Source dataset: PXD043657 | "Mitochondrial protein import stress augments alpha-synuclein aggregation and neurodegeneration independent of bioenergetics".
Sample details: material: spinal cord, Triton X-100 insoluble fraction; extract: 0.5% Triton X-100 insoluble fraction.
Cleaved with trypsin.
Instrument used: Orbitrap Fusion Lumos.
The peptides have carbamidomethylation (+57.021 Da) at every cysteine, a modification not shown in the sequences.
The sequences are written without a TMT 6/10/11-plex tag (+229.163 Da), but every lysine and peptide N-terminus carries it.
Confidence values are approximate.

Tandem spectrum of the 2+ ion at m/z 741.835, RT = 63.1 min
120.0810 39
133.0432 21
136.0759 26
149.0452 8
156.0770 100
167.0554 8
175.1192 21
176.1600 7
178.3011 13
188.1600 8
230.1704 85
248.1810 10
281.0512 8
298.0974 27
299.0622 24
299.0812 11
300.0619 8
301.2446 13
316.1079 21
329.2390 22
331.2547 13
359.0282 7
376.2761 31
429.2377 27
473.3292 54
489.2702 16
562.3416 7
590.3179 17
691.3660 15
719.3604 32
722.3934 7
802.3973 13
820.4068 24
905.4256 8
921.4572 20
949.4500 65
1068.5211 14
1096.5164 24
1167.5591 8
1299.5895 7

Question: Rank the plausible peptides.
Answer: {"VCTETEFACH": "almost certain"}

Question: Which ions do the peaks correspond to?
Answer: 156.0770 (y1) | 316.1079 (y2) | 329.2390 (b1) | 489.2702 (b2) | 590.3179 (b3) | 719.3604 (b4) | 820.4068 (b5) | 949.4500 (b6) | 1096.5164 (b7) | 1167.5591 (b8) | 298.0974 (y2-H2O) | 802.3973 (b5-H2O) | 301.2446 (a1) | 691.3660 (a4) | 921.4572 (a6) | 1068.5211 (a7) | 120.0810 (F immonium) | 133.0432 (C(cam) immonium) | 230.1704 (tag ion)

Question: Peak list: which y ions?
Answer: y1 and y2.

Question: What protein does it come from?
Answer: Basement membrane-specific heparan sulfate proteoglycan core protein (Hspg2, Q05793), residues 198 to 207.